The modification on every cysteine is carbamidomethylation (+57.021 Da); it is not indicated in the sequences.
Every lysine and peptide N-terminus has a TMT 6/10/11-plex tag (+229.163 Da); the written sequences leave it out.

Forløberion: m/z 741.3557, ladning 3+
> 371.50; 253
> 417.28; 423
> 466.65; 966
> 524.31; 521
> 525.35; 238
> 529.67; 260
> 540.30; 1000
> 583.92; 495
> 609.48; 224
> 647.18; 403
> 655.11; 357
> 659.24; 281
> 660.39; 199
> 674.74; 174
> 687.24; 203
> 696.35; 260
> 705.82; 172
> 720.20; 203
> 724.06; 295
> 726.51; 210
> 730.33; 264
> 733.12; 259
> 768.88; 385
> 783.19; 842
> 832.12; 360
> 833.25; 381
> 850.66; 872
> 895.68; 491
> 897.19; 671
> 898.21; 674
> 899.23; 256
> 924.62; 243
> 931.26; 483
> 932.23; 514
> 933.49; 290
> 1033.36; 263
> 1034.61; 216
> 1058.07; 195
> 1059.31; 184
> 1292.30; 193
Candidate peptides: {"GTANCVVFSCPLYSFDR": "90%"}
Explained intensity: 22%
Species: Homo sapiens
Neutral mass: 2221.045 Da
Ion assignments: 524.31 [y4], 687.24 [y5], 897.19 [y7], 529.67 [y8++], 733.12 [b5], 832.12 [b6], 931.26 [b7], 768.88 [b12++], 525.35 [y4 13C]

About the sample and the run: Organism: Homo sapiens. The digestion used trypsin. Instrument used: Orbitrap Fusion. Fragmentation used: CID. Low-resolution MS/MS; allow 0.5 m/z on fragment masses.